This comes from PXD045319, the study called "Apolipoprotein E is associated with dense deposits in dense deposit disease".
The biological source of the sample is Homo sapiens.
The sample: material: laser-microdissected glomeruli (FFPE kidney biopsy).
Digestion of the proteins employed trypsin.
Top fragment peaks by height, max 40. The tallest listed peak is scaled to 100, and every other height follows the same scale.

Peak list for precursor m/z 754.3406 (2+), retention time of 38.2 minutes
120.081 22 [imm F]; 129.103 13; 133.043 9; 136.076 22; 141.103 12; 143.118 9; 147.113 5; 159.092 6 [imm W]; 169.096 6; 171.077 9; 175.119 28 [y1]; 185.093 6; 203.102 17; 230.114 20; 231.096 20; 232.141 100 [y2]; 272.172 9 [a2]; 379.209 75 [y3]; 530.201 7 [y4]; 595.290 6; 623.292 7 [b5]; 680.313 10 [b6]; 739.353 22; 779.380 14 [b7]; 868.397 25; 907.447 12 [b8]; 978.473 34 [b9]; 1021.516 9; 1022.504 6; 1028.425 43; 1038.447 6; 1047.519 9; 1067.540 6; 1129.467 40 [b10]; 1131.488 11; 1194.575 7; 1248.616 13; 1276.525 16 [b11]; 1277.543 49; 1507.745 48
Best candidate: LWADHGVQAC[Trioxidation]FGR
Confidence: 0.90
Alternative assignments: nothing close
Matched intensity: 48%
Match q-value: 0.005
Order not fixed by the main ion series: L1-H5